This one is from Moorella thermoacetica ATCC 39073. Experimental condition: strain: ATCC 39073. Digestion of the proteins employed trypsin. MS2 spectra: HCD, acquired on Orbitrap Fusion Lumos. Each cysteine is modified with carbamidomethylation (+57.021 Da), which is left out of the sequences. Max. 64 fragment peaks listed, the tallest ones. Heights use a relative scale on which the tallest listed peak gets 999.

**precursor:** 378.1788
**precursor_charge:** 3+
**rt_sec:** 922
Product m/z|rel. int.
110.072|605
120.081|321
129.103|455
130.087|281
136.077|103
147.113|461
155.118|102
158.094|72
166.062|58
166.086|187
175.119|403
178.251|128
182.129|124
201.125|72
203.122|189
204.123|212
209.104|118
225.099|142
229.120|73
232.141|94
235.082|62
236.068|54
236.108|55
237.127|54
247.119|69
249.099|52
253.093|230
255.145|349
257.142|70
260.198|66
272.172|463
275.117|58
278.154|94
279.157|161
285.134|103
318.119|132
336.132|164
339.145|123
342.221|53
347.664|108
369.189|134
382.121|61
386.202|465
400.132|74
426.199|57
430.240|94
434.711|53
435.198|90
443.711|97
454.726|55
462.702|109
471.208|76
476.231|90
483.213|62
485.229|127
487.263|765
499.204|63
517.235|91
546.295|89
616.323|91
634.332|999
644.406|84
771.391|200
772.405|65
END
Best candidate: VM[Oxidation]DHFTNPR
Confidence in the match: 99%
PTMs: oxidation on M2
Elemental formula: C48H73N15O15S
Theoretical neutral mass: 1131.5131 Da
Precursor mass error: +1.3 ppm
Explained intensity: 55%
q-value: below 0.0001
Observed mass: 1131.515 Da
Order taken from the database: T6-N7
Assigned peaks: 634.332 y5, 487.263 y4, 110.072 immonium H, 386.202 y6^2, 272.172 y2, 175.119 y1, 255.145 y2-NH3, 120.081 immonium F, 253.093 DH internal, 771.391 y6, 225.099 DH-CO internal, 369.189 y3-NH3, 485.229 y8-CH4SO^2, 285.134 HF internal, 443.711 y7^2, 517.235 y8^2, 616.323 y5-H2O, 435.198 y7-NH3^2, 400.132 M[Oxidation]DH internal, 158.094 y1-NH3, 257.142 HF-CO internal, 434.711 y7-H2O^2